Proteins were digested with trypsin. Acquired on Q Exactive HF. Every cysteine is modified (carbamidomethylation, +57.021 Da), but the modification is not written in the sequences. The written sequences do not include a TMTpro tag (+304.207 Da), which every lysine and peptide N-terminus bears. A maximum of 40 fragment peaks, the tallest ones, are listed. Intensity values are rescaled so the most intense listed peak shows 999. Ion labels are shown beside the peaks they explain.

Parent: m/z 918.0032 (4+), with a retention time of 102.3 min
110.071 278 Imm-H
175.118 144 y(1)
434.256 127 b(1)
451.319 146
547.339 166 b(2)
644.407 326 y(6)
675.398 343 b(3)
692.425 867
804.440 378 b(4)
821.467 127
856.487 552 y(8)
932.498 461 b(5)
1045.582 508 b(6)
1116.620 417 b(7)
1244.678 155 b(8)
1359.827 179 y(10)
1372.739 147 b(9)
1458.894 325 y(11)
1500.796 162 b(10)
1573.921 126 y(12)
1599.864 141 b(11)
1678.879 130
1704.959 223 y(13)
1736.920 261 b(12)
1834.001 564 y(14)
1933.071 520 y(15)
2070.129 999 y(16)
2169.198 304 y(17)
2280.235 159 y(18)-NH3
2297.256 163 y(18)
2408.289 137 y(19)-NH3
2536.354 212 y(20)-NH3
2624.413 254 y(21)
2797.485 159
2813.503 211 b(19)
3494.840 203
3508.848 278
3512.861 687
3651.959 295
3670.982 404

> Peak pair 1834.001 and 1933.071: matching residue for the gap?
With a residue mass of 99.068, valine (V) matches the gap of 99.070.

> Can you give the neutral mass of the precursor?
M = (m/z − 1.00728) × 4 = 3667.984 Da.

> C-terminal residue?
That is arginine (R).

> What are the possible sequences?
ELQEQLAQQQVHVEMDVAKPDLTAALR, 99%